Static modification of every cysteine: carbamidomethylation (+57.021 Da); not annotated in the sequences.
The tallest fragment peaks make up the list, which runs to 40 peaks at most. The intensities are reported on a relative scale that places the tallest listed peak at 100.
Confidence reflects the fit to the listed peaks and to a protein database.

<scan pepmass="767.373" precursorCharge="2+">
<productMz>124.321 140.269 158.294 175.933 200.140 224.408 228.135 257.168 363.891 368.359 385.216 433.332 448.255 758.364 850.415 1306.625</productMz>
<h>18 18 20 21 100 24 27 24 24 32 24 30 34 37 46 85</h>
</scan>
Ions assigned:
- 200.140: a2
- 228.135: b2
- 448.255: y4
- 758.364: prec-H2O++
- 850.415: y8
- 1306.625: y12
Assignment: QVAQEQAAMEGLMK (60%)
Neutral mass: 1532.731 Da

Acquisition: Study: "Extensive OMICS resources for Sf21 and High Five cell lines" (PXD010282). The study covers Spodoptera frugiperda and Trichoplusia ni. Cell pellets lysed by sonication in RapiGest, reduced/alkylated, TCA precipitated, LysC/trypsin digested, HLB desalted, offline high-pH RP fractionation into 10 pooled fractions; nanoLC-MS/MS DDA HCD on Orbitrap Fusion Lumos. Experimental condition: strain: High Five; material: cells; extract: tryptic peptides, high pH reversed-phase prefractionated; method: MaxQuant Andromeda peak list, HCD FTMS. Proteolysis: trypsin. Processing: isotope clusters collapsed and converted to charge 1; other peaks left as measured.